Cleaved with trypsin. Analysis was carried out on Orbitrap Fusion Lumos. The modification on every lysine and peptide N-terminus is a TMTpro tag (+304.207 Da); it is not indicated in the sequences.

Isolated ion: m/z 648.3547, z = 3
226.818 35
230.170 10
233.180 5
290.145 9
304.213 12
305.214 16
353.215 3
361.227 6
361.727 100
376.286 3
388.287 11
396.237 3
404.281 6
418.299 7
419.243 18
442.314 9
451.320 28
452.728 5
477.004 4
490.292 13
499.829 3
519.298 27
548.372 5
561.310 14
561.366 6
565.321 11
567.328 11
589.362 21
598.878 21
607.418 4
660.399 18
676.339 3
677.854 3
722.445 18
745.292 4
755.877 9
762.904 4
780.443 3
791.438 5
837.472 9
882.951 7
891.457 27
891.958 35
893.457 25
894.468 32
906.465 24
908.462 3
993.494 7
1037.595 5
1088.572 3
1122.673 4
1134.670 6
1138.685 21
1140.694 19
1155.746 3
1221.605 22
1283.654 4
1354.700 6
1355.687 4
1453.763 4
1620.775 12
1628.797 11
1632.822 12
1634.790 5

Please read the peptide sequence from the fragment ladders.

Since the precursor at m/z 648.3547 has charge 3+, its neutral mass is 1942.042 Da.

Reading the y ions from the C-terminus, with water plus a proton (19.018) as the start:
y1 451.320: +432.302 = K(+304.21)
y2 607.418: +156.098 = R
y3 722.445: +115.027 = D
y4 837.472: +115.027 = possibly D
y6 1037.595: +200.123 = possibly L/I + S, or T + V
y8 1283.654: +246.059 = possibly D + M
y9 1354.700: +71.046 = A
y10 1453.763: +99.063 = V
Interval from the last y ion to the full peptide (MH+): 489.29 = possibly A + N, or G + Q, after taking off the terminal +304.21

The b ladder begins at 1.007 (a proton) and is read from the N-terminus:
b2 490.292: +489.285 = possibly A + N, or G + Q, after taking off the terminal +304.21
b3 589.362: +99.070 = V
b4 660.399: +71.037 = A
b5 791.438: +131.039 = M
b6 906.465: +115.027 = D
b7 993.494: +87.029 = S
b9 1221.605: +228.111 = possibly D + L/I, or E + V, or M + P
Beyond the last b ion, up to the whole peptide (MH+, less water): 703.43 = a gap, not read here

b 993.494 plus y 837.472 differs from the neutral mass plus two protons by 113.09 = L/I

That gives {489.285}VAMDSL{115.027}DRK; these steps do not settle the rest. Each L may be isoleucine.

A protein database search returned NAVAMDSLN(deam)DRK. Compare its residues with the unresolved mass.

489.285 = (tmtpro)-NA (calculated 489.287)
115.027 = N(deam) (calculated 115.027)
Calculated mass 1942.044 Da; observed 1942.042 Da.

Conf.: very high
Labelled peaks: y2 2+ = 304.213 | cleaved tag = 305.214 | y3-NH3 2+ = 353.215 | y3 2+ = 361.727 | y4 2+ = 419.243 | y1 = 451.320 | b2 = 490.292 | y6 2+ = 519.298 | a3 = 561.366 | b3 = 589.362 | y2 = 607.418 | b4 = 660.399 | y9 2+ = 677.854 | y3 = 722.445 | y11 2+ = 762.904 | b5 = 791.438 | y4 = 837.472 | b6 = 906.465 | b7 = 993.494 | y6 = 1037.595 | b8-H2O = 1088.572 | b9 = 1221.605 | y8 = 1283.654 | y9 = 1354.700 | y10 = 1453.763